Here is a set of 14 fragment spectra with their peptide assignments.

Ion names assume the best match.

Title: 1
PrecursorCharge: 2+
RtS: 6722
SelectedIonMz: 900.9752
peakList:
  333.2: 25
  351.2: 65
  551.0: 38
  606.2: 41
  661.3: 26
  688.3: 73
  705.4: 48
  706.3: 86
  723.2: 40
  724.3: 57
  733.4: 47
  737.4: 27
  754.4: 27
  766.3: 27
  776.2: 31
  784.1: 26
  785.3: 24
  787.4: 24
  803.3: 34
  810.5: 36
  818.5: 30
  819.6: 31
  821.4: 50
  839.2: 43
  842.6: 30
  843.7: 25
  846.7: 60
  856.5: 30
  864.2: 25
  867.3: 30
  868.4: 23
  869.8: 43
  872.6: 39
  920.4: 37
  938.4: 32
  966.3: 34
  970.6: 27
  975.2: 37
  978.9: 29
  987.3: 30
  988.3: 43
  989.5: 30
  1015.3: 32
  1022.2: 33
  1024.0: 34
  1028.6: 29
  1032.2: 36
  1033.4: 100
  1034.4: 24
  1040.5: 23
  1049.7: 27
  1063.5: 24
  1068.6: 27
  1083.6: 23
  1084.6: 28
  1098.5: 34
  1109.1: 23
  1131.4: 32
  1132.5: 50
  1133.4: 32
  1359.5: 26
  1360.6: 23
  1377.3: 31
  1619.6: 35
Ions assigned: y2-H2O = 333.2 | y2 = 351.2 | y5 = 724.3 | b6-NH3 = 733.4 | y13^2+ = 819.6 | y6 = 839.2 | y7 = 938.4 | y11-H2O = 1359.5 | y11-H2O isotope = 1360.6
Peptide: YFLNLVLVDEEDR(+10.01)R(+10.01)
Probability: 85%
Mass error: +2.1 ppm; Precursor neutral mass: 1799.936 Da

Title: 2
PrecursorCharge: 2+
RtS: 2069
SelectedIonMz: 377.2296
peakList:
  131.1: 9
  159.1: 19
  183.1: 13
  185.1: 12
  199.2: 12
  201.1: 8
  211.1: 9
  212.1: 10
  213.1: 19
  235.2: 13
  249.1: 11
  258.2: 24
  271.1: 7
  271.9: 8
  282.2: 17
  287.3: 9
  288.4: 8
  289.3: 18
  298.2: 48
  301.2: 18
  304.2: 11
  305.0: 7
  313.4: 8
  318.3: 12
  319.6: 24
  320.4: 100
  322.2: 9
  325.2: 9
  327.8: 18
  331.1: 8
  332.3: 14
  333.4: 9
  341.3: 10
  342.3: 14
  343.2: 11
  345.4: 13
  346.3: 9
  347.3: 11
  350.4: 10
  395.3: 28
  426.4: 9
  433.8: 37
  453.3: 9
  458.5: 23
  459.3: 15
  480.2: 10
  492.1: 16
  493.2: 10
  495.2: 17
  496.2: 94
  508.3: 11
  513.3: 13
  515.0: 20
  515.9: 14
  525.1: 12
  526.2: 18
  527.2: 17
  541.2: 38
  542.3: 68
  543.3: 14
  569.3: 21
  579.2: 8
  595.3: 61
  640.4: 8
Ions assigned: a2 = 131.1 | b2 = 159.1 | y1 = 185.1 | b3 = 258.2 | y2 = 282.2 | y5^2+ = 298.2 | y3 = 395.3 | y4 = 496.2 | b6 = 569.3 | y5 = 595.3
Peptide: SAVTLPR(+10.01)
Probability: 99%
Mass error: +3.5 ppm; Precursor neutral mass: 752.445 Da

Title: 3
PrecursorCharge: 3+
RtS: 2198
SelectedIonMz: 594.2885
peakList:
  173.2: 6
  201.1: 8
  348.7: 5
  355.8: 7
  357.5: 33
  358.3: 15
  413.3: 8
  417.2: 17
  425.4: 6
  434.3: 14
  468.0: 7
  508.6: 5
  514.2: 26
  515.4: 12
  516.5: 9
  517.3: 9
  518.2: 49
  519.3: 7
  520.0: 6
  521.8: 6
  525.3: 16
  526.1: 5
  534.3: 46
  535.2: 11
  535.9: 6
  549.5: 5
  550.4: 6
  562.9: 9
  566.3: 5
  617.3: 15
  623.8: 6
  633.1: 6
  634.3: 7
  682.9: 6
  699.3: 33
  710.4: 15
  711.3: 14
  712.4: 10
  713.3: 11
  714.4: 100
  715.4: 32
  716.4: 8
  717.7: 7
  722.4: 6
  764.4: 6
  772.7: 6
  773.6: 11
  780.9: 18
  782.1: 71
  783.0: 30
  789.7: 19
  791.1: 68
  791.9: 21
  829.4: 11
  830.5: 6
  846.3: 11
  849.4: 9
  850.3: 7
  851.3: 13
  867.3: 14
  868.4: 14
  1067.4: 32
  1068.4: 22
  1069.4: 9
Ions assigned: a2 = 173.2 | b2 = 201.1 | y3 = 417.2 | y4 = 518.2 | y4 isotope = 519.3 | b10-H2O^2+ = 525.3 | b10^2+ = 534.3 | y5 = 617.3 | b13^2+ = 682.9 | y6 = 714.4 | y6 isotope = 715.4 | b7 = 722.4 | y14^2+ = 791.1 | y7 = 829.4 | y7 isotope = 830.5 | b8 = 851.3 | b10 = 1067.4 | b10 isotope = 1068.4
Peptide: TVQQHAGETDPVTTMR(+10.01)
Probability: 99%
Mass error: -0.7 ppm; Precursor neutral mass: 1779.844 Da

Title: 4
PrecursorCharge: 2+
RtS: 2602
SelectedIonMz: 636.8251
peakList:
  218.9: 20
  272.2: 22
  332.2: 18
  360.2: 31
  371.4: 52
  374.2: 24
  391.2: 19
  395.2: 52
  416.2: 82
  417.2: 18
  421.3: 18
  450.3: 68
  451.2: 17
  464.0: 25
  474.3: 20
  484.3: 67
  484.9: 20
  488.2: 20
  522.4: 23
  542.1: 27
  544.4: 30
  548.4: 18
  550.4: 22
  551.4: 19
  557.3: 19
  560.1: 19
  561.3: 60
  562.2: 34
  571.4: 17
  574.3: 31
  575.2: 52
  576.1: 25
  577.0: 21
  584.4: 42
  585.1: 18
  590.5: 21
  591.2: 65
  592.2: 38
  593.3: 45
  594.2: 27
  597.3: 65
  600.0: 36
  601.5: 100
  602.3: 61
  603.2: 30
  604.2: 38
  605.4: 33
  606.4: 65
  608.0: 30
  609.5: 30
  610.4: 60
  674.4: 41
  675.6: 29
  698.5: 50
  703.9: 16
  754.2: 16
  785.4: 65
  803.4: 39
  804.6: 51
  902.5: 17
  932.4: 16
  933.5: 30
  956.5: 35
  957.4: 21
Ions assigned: y2 = 272.2 | y3 = 371.4 | b5 = 374.2 | y8^2+ = 450.3 | y4 = 484.3 | b6 = 488.2 | y10^2+ = 522.4 | b7-H2O = 557.3 | b7 = 575.2 | b7 isotope = 576.1 | y5 = 597.3 | y6 = 698.5 | y7 = 785.4 | b10 = 902.5 | y9 = 956.5 | y9 isotope = 957.4
Peptide: DGGSGNSTIIVSR(+10.01)
Probability: 99%
Mass error: +0.9 ppm; Precursor neutral mass: 1271.636 Da

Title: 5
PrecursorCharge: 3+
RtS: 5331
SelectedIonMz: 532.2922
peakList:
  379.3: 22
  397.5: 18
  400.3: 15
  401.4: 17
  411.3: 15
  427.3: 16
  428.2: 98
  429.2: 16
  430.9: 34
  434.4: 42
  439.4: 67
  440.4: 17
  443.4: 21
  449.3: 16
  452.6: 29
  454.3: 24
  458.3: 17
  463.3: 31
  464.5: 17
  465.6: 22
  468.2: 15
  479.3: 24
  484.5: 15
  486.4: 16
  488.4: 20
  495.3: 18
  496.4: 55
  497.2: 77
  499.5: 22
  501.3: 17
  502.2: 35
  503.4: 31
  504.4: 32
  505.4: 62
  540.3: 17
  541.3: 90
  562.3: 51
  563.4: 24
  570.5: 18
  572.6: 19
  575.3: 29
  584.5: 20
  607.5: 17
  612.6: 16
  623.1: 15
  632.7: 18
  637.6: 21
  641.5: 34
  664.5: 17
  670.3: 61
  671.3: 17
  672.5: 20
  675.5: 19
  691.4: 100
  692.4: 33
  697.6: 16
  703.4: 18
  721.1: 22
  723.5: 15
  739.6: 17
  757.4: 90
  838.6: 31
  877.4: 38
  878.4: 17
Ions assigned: y6^2+ = 379.3 | y3 = 428.2 | y3 isotope = 429.2 | b4 = 434.4 | b8^2+ = 463.3 | y4 = 541.3 | b5 = 562.3 | b5 isotope = 563.4 | b10^2+ = 584.5 | b11^2+ = 641.5 | y5 = 670.3 | y5 isotope = 671.3 | b6 = 691.4 | b6 isotope = 692.4 | y6 = 757.4
Peptide: K(+8.01)LALQEFSELNER(+10.01)
Probability: 99%
Mass error: +4.2 ppm; Precursor neutral mass: 1593.855 Da

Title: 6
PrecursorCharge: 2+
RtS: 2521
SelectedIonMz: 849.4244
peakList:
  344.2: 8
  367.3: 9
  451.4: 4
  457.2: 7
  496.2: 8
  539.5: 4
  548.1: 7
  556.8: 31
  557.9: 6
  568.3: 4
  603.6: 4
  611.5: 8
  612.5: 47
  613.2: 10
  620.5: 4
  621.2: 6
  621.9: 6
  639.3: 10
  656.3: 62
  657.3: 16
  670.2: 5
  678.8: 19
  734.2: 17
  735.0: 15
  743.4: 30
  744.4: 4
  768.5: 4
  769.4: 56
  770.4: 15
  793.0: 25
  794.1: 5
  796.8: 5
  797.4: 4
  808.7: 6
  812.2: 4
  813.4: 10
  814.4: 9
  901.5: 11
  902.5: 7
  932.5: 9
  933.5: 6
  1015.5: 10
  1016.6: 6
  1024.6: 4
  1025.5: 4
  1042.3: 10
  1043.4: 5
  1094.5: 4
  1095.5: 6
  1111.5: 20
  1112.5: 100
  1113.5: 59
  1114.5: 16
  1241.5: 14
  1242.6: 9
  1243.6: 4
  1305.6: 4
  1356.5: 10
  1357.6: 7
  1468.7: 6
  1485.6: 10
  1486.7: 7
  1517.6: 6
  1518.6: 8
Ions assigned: y3 = 367.3 | y7^2+ = 451.4 | b4 = 457.2 | y4 = 496.2 | y9^2+ = 556.8 | b5-H2O = 568.3 | y10-H2O^2+ = 612.5 | y10^2+ = 621.2 | y5 = 656.3 | y5 isotope = 657.3 | y11^2+ = 678.8 | y12^2+ = 743.4 | y6 = 769.4 | y6 isotope = 770.4 | y13^2+ = 793.0 | b7 = 797.4 | y7 = 901.5 | y7 isotope = 902.5 | y8 = 1015.5 | y8 isotope = 1016.6 | b9-H2O = 1024.6 | y9-H2O = 1094.5 | y9-NH3 = 1095.5 | y9 = 1112.5 | y9 isotope = 1113.5 | y10 = 1241.5 | y10 isotope = 1242.6 | y11 = 1356.5 | y11 isotope = 1357.6 | y12-NH3 = 1468.7 | y12 = 1485.6 | y12 isotope = 1486.7 | b13 = 1517.6
Peptide: IVEDEPNK(+4.03)IC(+57.02)EADR(+6.02)
Probability: 99%
Mass error: +0.4 ppm; Precursor neutral mass: 1696.834 Da

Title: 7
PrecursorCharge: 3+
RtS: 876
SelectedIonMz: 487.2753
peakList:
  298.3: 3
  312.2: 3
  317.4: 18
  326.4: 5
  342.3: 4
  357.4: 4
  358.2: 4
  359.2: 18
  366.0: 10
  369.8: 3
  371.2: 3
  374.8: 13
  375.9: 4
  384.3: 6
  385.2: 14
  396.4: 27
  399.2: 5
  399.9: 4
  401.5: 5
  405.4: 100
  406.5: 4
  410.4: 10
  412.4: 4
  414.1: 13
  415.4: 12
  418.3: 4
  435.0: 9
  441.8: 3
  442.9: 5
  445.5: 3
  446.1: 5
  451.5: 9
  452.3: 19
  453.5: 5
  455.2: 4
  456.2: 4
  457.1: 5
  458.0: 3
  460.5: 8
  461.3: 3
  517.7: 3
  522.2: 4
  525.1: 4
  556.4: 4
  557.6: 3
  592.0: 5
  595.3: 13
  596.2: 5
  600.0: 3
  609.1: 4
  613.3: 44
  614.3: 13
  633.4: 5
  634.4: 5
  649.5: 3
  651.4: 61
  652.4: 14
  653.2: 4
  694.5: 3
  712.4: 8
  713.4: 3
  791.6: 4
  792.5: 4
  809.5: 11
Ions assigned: b7^2+ = 374.8 | y8-H2O^2+ = 396.4 | y8^2+ = 405.4 | b8-H2O^2+ = 415.4 | b4-NH3 = 418.3 | y4 = 455.2 | y5 = 556.4 | y6-H2O = 595.3 | y6-H2O isotope = 596.2 | y6 = 613.3 | y6 isotope = 614.3 | b6 = 651.4 | b6 isotope = 652.4 | y7 = 712.4 | y7 isotope = 713.4 | y8 = 809.5
Peptide: K(+8.01)LANSEPVGTQTAK(+8.01)
Probability: 99%
Mass error: +1.9 ppm; Precursor neutral mass: 1458.804 Da

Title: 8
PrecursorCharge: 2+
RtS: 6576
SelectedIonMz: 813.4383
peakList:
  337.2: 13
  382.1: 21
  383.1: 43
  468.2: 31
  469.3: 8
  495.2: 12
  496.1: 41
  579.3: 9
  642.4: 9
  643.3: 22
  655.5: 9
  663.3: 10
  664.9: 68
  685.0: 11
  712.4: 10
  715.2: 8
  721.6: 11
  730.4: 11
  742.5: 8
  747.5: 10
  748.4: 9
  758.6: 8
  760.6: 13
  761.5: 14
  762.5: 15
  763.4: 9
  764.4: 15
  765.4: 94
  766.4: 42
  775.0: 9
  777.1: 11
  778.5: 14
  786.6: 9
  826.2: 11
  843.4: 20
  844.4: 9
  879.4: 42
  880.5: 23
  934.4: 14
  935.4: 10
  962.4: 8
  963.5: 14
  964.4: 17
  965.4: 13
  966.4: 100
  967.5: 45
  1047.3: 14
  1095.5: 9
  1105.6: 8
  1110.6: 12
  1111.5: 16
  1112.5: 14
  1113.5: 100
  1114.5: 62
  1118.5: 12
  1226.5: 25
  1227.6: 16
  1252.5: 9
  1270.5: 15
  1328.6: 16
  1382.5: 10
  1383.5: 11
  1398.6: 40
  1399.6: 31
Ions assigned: b4-H2O = 382.1 | y7^2+ or b4-NH3 = 383.1 | b5-H2O = 495.2 | b5-NH3 = 496.1 | b6-NH3 = 643.3 | y7 = 765.4 | y7 isotope = 766.4 | b8-H2O = 843.4 | b8-H2O isotope = 844.4 | y8 = 879.4 | y8 isotope = 880.5 | y9 = 966.4 | y9 isotope = 967.5 | y10-H2O = 1095.5 | y10 = 1113.5 | y10 isotope = 1114.5 | y11 = 1226.5 | y11 isotope = 1227.6 | b12-NH3 = 1270.5 | b13-H2O = 1382.5 | b13-NH3 = 1383.5 | y13 = 1398.6 | y13 isotope = 1399.6
Peptide: QVGDIFSNPETVLAK(+8.01)
Probability: 90%
Mass error: +4.2 ppm; Precursor neutral mass: 1624.862 Da

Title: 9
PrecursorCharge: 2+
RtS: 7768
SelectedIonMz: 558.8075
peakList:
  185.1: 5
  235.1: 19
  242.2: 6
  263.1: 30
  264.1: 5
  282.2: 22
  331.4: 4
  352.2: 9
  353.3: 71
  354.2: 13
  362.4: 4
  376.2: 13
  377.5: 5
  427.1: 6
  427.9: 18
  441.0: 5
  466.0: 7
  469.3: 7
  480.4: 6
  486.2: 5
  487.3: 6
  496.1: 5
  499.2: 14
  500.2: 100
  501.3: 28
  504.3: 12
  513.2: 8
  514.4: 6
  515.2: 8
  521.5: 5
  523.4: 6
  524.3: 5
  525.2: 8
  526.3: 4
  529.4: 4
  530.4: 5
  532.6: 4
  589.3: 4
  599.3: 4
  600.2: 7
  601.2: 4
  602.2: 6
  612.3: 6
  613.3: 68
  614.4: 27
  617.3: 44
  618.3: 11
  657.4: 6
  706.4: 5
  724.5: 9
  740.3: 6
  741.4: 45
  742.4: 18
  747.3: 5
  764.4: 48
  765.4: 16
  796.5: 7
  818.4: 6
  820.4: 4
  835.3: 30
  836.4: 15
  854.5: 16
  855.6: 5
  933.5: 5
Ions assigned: y1 = 185.1 | a2 = 235.1 | b2 = 263.1 | y2 = 282.2 | y3 = 353.3 | y3 isotope = 354.2 | b3 = 376.2 | y7^2+ = 427.9 | b4-H2O = 486.2 | b4-NH3 = 487.3 | y4 = 500.2 | b4 = 504.3 | a5 = 589.3 | b5-H2O = 599.3 | b5-NH3 = 600.2 | y5 = 613.3 | y5 isotope = 614.4 | b5 = 617.3 | b5 isotope = 618.3 | y6 = 741.4 | y6 isotope = 742.4 | b6-NH3 = 747.3 | b6 = 764.4 | b6 isotope = 765.4 | b7-NH3 = 818.4 | b7 = 835.3 | b7 isotope = 836.4 | y7 = 854.5 | y7 isotope = 855.6
Peptide: DFLQLFAPR(+10.01)
Probability: 99%
Mass error: +0.1 ppm; Precursor neutral mass: 1115.600 Da

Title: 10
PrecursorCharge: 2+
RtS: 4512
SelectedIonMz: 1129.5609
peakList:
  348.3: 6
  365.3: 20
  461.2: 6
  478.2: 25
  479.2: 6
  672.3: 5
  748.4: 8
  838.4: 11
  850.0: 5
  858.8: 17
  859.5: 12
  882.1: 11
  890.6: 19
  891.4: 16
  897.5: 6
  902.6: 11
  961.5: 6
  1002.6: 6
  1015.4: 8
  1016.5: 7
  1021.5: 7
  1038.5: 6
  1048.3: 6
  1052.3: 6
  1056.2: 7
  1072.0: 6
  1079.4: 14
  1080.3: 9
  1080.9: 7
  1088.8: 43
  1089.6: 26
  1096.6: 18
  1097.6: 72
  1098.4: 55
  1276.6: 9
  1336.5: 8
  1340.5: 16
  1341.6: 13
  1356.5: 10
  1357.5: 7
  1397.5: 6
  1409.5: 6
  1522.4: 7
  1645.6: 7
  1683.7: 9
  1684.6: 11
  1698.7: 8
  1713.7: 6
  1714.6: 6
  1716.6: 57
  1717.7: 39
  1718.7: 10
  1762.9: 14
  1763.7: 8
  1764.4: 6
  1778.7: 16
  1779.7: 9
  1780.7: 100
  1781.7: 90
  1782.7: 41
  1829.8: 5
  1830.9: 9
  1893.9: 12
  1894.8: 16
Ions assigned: b3-NH3 = 348.3 | b3 = 365.3 | b4-NH3 = 461.2 | b4 = 478.2 | b4 isotope = 479.2 | b6 = 672.3 | y8 = 902.6 | y9 = 1015.4 | b9-NH3 = 1038.5 | y12 = 1340.5 | y12 isotope = 1341.6 | b12 = 1356.5 | b12 isotope = 1357.5 | y15 = 1683.7 | b15 = 1684.6 | y16-H2O = 1762.9 | y16-H2O isotope = 1763.7 | y16 = 1780.7 | y16 isotope = 1781.7 | y17 = 1893.9 | y17 isotope = 1894.8
Peptide: NHILPPMDHSTISLQM(+15.99)GTNK(+8.01)
Probability: 85%
Mass error: -0.1 ppm; Precursor neutral mass: 2257.107 Da

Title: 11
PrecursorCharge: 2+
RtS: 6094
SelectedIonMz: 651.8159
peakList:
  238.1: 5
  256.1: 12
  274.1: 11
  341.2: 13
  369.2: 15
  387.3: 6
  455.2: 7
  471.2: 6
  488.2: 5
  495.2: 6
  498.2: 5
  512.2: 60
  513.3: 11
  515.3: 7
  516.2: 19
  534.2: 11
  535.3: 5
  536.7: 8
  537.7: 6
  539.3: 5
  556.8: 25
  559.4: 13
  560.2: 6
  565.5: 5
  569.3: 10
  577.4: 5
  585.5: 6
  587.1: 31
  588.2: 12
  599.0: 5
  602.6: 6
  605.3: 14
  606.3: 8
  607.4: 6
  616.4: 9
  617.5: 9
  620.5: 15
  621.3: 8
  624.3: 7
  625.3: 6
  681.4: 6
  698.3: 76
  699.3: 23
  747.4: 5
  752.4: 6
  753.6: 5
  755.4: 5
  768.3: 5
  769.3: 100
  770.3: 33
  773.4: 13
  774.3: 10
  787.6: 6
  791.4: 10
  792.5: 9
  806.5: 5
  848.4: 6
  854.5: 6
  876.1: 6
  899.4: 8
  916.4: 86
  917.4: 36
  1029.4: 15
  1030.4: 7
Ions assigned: b3-H2O = 256.1 | b3 = 274.1 | y3 = 341.2 | b4-H2O = 369.2 | y4 = 455.2 | y5-NH3 = 495.2 | y5 = 512.2 | y5 isotope = 513.3 | y9^2+ = 515.3 | b5-H2O = 516.2 | b5 = 534.2 | b5 isotope = 535.3 | y10-H2O^2+ = 556.8 | b6 = 605.3 | y6-NH3 = 681.4 | y6 = 698.3 | y6 isotope = 699.3 | y7-NH3 = 752.4 | y7 = 769.3 | y7 isotope = 770.3 | b7-H2O = 773.4 | b7 = 791.4 | b8 = 848.4 | y8-NH3 = 899.4 | y8 = 916.4 | y8 isotope = 917.4 | y9 = 1029.4 | y9 isotope = 1030.4
Peptide: DGTLFAWGNGEK(+8.01)
Probability: 99%
Mass error: +3.1 ppm; Precursor neutral mass: 1301.617 Da

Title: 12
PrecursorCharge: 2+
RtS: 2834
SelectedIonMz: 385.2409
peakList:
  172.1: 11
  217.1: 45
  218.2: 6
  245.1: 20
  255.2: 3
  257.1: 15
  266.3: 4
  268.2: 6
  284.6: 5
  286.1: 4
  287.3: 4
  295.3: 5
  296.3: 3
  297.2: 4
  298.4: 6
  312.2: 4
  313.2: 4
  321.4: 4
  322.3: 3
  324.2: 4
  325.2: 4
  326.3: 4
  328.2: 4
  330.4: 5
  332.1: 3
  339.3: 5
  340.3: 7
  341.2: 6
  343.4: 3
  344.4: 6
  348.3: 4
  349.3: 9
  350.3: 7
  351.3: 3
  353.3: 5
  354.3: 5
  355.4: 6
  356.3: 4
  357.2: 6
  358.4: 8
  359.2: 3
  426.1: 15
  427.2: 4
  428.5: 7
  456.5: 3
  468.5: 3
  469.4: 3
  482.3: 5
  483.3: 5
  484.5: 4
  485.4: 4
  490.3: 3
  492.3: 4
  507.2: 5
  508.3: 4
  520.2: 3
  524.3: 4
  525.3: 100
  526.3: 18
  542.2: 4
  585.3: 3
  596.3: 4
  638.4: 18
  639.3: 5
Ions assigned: a2 = 217.1 | b2 = 245.1 | y2 = 268.2 | y4 = 426.1 | y4 isotope = 427.2 | y5 = 525.3 | y5 isotope = 526.3 | y6 = 638.4 | y6 isotope = 639.3
Peptide: MIVGTLK(+8.01)
Probability: 95%
Mass error: +1.8 ppm; Precursor neutral mass: 768.467 Da

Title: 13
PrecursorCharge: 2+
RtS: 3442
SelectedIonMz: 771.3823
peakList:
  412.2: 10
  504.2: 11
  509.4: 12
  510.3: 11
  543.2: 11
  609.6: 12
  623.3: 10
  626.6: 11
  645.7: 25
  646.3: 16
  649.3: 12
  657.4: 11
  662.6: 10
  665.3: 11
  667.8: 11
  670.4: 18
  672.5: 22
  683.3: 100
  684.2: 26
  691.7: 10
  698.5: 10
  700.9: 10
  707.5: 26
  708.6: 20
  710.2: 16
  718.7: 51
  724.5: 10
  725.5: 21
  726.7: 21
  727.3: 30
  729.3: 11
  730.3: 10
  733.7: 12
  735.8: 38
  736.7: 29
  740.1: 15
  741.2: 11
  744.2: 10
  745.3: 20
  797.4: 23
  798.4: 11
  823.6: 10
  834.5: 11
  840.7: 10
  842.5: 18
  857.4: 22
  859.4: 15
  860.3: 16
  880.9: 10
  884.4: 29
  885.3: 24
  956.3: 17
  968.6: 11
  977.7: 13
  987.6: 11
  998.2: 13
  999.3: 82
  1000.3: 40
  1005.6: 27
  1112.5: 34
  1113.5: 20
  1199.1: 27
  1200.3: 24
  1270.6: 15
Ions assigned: b5-H2O = 412.2 | b6 = 543.2 | y6 = 683.3 | y6 isotope = 684.2 | y14^2+ = 735.8 | b8 = 745.3 | y7 = 797.4 | y7 isotope = 798.4 | b9 = 859.4 | y8 = 884.4 | b10 = 956.3 | y9 = 999.3 | y9 isotope = 1000.3 | y10 = 1112.5 | y10 isotope = 1113.5 | y12 = 1270.6
Peptide: ASLASLDSNPSTNEK(+8.01)
Probability: 99%
Mass error: +2.6 ppm; Precursor neutral mass: 1540.750 Da

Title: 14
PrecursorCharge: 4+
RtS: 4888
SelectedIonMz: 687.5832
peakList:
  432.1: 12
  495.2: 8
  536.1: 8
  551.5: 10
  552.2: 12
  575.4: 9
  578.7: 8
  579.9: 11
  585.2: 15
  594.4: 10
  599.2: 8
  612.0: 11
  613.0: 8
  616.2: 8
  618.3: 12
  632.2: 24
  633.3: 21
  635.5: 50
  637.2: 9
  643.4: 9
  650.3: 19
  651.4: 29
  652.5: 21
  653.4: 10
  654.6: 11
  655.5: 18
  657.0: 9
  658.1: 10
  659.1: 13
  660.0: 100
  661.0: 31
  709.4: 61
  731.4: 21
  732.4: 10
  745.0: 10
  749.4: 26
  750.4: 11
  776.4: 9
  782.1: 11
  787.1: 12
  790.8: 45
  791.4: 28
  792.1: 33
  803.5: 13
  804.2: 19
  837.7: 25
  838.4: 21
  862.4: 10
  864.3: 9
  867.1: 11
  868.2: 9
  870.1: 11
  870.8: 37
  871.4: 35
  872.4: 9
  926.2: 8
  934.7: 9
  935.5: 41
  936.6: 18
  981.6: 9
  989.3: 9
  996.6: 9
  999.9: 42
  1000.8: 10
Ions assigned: y4 = 536.1 | b7 = 650.3 | y11^2+ = 660.0 | y12^2+ = 709.4 | b8-H2O = 731.4 | b8-H2O isotope = 732.4 | b8 = 749.4 | b8 isotope = 750.4 | y13^2+ = 790.8 | y14^2+ = 870.8 | y15^2+ = 935.5 | y16^2+ = 999.9
Peptide: VHTPSGAVEEC(+57.02)YVSELDSDK(+8.01)HTIR(+10.01)
Probability: 99%
Mass error: +1.8 ppm; Precursor neutral mass: 2746.304 Da

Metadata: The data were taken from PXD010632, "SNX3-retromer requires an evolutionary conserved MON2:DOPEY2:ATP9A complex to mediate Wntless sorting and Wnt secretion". Taxonomy: Homo sapiens. Sample conditions: strain: RPE-1; material: cell lysate; extract: GFP nanotrap immunoprecipitation; silac channels: GFP (light), GFP-SNX3 (medium), GFP-SNX12 (heavy). Protease for the digest: trypsin. For these measurements the instrument was LTQ Orbitrap Velos and fragmentation was done by CID. Fragment m/z values are accurate only to about 0.5.